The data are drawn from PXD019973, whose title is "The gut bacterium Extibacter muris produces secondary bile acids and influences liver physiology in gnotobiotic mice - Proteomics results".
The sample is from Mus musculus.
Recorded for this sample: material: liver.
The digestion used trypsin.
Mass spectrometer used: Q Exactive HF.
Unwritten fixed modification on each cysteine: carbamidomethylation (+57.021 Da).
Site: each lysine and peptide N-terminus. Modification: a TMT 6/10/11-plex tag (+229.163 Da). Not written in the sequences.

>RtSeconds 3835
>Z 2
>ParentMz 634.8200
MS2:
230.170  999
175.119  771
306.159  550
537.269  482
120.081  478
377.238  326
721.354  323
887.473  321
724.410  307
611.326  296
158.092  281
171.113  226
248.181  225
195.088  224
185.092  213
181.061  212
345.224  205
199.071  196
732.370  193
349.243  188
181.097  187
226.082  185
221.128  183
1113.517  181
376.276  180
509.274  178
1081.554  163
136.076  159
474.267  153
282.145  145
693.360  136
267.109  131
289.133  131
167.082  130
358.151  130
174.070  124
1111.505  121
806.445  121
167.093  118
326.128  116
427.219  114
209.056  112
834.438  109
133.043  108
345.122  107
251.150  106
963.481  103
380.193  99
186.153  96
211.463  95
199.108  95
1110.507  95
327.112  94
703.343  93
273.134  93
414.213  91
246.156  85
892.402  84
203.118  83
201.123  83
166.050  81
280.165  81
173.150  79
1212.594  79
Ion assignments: {"y1": 175.119, "y2": 306.159, "y6": 732.370, "y7": 892.402, "b1": 377.238, "b2": 537.269, "b4": 721.354, "b5": 834.438, "b6": 963.481, "y1-NH3": 158.092, "y2-NH3": 289.133, "b4-H2O": 703.343, "a1": 349.243, "a2": 509.274, "a4": 693.360, "a5": 806.445, "internal-CPS-H2O": 327.112, "internal-CPS": 345.122, "internal-PSIE": 427.219, "imm(F)": 120.081, "imm(C(cam))": 133.043, "whole tag": 230.170}
Leading candidate: FCPSIEMR
Match confidence: 0.99
Modified residues: only the fixed ones
Mass error: -0.1 ppm
Backbone bonds with an ion: 6 of 7
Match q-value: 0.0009
Taxon: Mus musculus